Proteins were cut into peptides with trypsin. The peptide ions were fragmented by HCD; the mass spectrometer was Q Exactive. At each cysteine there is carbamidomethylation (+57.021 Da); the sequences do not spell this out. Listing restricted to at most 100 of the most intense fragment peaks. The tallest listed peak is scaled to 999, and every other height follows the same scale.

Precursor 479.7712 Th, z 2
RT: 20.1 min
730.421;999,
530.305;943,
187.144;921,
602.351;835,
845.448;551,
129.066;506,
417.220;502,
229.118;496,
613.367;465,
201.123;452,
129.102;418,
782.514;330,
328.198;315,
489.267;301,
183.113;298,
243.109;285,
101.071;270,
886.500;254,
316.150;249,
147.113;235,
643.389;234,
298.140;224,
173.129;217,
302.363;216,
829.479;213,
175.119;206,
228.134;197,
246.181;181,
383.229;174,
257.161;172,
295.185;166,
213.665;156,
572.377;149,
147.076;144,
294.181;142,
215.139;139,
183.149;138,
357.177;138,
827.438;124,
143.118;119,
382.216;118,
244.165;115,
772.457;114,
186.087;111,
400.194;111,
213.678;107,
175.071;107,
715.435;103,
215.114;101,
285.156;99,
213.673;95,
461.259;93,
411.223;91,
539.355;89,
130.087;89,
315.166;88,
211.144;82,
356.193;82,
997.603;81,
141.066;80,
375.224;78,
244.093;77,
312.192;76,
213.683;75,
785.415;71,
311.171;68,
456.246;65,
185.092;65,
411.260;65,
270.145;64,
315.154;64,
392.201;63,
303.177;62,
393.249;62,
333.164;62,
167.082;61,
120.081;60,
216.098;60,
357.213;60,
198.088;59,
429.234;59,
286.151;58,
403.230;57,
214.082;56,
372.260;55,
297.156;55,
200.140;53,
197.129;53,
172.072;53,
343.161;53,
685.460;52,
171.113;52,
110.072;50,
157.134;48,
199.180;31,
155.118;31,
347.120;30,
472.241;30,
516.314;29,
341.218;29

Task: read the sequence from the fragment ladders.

For precursor m/z 479.7712 and charge 2+: neutral mass 957.528 Da.

y ladder (C-terminus first), start = water + proton (19.018):
y1 175.119: +156.101 = R
y2 303.177: +128.058 = Q
y3 417.220: +114.043 = N
y4 530.305: +113.085 = L/I
y5 643.389: +113.084 = L/I
y6 730.421: +87.032 = S
y7 845.448: +115.027 = D
From the end of the y ladder to the whole peptide (MH+): 113.09 = L/I

b ladder, read from the N-terminal end, beginning with a proton (1.007):
b2 229.118: +228.111 = perhaps D + L/I, or E + V, or M + P (order unknown)
b3 316.150: +87.032 = S
b4 429.234: +113.084 = L/I

Record: peptide LDSLINQR, matched; mass 957.524 Da, calculated. These steps cannot tell L from I.

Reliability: 0.99
Peaks accounted for: 101.071 imm(Q), 175.119 y1+, 201.123 a2+, 229.118 b2+, 286.151 y2-NH3+, 298.140 b3-H2O+, 303.177 y2+, 316.150 b3+, 341.218 int LIN, 356.193 int INQ, 400.194 y3-NH3+, 411.223 b4-H2O+, 417.220 y3+, 429.234 b4+, 530.305 y4+, 643.389 y5+, 730.421 y6+, 827.438 y7-H2O+, 845.448 y7+
Further peaks fit a co-eluting peptide: SSGDPLLDR, 2+, precursor 480.24. Ions: 175.071 b2+, 347.120 b4+, 403.230 y3+, 516.314 y4+, 613.367 y5+, 785.415 y7+